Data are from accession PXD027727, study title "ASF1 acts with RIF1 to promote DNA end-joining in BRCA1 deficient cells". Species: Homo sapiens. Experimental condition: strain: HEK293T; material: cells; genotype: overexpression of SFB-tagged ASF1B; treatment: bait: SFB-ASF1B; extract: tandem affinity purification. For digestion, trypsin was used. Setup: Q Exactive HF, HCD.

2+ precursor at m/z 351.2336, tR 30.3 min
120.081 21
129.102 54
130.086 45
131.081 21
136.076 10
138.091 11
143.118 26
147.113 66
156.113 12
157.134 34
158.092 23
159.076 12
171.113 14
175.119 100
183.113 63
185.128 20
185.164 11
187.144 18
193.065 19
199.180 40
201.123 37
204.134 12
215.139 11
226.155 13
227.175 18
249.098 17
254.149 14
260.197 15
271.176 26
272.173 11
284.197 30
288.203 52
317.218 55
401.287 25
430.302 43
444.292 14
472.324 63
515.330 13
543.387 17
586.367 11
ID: TGLIIGK
Confidence in the match: 90%
Runners-up: GTIIGIK - 10%
Theoretical neutral mass: 700.4483 Da; Precursor mass error: +6.2 ppm; Intensity explained: 33%; Backbone bonds with an ion: 5 of 6; Observed mass: 700.453 Da
Fragment ions under the best match:
147.113: y1
204.134: y2
317.218: y3
430.302: y4
543.387: y5
159.076: b2
129.102: y1-H2O
130.086: y1-NH3
254.149: b3-H2O
131.081: a2
284.197: int GLI